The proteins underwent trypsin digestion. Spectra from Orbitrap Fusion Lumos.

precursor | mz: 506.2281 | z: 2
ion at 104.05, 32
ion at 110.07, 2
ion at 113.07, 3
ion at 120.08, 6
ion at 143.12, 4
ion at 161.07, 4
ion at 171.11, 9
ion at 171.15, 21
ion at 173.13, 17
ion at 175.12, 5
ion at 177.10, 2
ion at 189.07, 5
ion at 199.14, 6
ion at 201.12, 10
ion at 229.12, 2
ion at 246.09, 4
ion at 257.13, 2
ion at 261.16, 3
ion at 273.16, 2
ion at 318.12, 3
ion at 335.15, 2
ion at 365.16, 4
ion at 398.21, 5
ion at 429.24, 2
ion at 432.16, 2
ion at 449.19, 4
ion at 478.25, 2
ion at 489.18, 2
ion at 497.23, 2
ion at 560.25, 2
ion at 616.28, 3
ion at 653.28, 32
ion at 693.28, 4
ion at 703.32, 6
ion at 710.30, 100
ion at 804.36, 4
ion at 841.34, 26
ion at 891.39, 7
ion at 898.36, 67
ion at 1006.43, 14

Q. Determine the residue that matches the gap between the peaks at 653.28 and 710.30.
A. Gap of 57.02 observed, consistent with residue mass 57.02 for glycine (G).

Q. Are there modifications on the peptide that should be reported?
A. Yes. Mods: carbamidomethylation on C8.

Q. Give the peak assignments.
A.
ion	m/z
y1	175.12
y2	335.15
y3	449.19
y5	653.28
y6	710.30
y7	841.34
y8	898.36
b2	171.11
y2-NH3	318.12
y4-NH3	489.18
y6-NH3	693.28
a2	143.12
precursor-H2O++	497.23
int(GM-CO)	161.07
int(GM)	189.07
int(GMG)	246.09
Imm-M	104.05
Imm-F	120.08

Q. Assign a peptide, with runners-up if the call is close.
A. LGMGFGNC[+57.0215]R
Confidence in the match: 99%

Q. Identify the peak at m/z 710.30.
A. The peak at m/z 710.30 is the ion y6, which here means the last 6 residues (GFGNCR), charge 1+.